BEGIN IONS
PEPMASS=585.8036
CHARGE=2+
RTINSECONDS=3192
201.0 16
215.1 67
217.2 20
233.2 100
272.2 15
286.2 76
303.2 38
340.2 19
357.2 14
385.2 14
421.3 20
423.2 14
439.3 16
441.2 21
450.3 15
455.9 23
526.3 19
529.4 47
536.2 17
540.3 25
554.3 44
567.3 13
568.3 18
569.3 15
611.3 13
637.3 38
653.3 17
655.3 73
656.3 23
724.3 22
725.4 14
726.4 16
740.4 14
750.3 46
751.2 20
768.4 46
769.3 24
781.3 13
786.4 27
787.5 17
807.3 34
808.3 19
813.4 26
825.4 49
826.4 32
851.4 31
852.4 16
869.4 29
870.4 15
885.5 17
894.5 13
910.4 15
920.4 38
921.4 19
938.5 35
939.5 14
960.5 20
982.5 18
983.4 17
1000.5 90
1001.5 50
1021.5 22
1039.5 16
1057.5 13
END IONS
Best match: AVDVSDHTITL (prob. 0.99)
Modified residues: none
Molecular formula: C50H83N13O19
Mass error: -0.1 ppm
Share of listed intensity explained: 42%
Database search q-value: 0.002
Precursor neutral mass: 1169.593 Da
What each peak is: y(2) (233.2), b(3) (286.2), a(4) (357.2), b(4) (385.2), b(7) (724.3), y(7) (786.4), y(7)+i (787.5), b(8)-H2O (807.3), b(8)-H2O+i (808.3), b(8) (825.4), b(8)+i (826.4), y(8) (885.5), a(9) (910.4), b(9)-H2O (920.4), b(9)-H2O+i (921.4), b(9) (938.5), b(9)+i (939.5), y(9)-H2O (982.5), y(9) (1000.5), y(9)+i (1001.5), b(10)-H2O (1021.5), b(10) (1039.5)

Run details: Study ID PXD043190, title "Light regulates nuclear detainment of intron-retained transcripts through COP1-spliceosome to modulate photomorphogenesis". The sample derives from Arabidopsis thaliana. The study asks how light and the E3 ligase COP1 control intron retention and nuclear detainment of intron-retained transcripts through the spliceosome during Arabidopsis seedling photomorphogenesis. For this proteomics part, tagged dominant cop1-6 suppressor proteins (DCS1–DCS6) were immunoprecipitated from overexpression lines, and co-purified proteins were identified to define the DCS interactomes and their links to the spliceosome. enzyme=trypsin. Spectra were recorded on Orbitrap Fusion using HCD fragmentation. The fragment scans are low resolution (about ±0.5 m/z).